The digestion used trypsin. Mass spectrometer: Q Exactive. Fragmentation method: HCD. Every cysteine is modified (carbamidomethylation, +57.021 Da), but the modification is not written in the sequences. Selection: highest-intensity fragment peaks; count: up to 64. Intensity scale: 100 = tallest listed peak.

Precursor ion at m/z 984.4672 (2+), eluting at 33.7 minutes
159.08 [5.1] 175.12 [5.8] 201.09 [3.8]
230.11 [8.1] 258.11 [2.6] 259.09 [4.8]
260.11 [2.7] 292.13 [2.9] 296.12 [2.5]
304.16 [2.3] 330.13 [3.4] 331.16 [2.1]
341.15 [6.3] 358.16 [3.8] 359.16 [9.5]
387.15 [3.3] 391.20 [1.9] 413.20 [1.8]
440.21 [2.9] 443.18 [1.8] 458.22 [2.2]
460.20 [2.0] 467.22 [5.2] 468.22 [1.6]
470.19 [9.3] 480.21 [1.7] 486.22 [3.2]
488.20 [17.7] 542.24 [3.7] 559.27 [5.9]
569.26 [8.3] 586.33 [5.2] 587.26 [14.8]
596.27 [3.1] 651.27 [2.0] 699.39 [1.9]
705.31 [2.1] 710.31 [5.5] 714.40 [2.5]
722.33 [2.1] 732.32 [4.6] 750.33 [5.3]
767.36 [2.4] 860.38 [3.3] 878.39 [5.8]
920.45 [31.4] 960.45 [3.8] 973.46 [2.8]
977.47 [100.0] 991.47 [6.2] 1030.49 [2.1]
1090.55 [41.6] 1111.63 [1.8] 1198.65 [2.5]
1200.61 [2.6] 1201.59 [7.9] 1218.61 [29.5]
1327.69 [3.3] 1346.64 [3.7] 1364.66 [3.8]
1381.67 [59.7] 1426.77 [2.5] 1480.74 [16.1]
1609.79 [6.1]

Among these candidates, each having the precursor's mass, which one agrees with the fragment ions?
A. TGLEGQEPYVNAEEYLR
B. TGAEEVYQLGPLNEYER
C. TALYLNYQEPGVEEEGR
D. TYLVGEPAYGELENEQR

TGAEEVYQLGPLNEYER, candidate B. The number of matched b and y ions is 3 for A, 20 for B, 1 for C and 2 for D.

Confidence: 0.99
Matched peaks: 159.08 -> b2, 175.12 -> y1, 201.09 -> internal AE, 230.11 -> b3, 258.11 -> internal GAE, 259.09 -> internal EE, 292.13 -> internal YQ, 304.16 -> y2, 330.13 -> internal AEE, 331.16 -> a4, 341.15 -> b4-H2O, 358.16 -> internal EEV, 359.16 -> b4, 387.15 -> internal GAEE, 391.20 -> internal VYQ, 460.20 -> a5, 467.22 -> y3, 470.19 -> b5-H2O, 488.20 -> b5, 559.27 -> a6, 569.26 -> b6-H2O, 587.26 -> b6, 596.27 -> y4, 710.31 -> y5, 722.33 -> a7, 732.32 -> b7-H2O, 750.33 -> b7, 860.38 -> b8-H2O, 878.39 -> b8, 920.45 -> y7, 960.45 -> y8-NH3, 973.46 -> b9-H2O, 977.47 -> y8, 991.47 -> b9, 1030.49 -> b10-H2O, 1090.55 -> y9, 1200.61 -> y10-H2O, 1201.59 -> y10-NH3, 1218.61 -> y10, 1364.66 -> y11-NH3, 1381.67 -> y11, 1480.74 -> y12, 1609.79 -> y13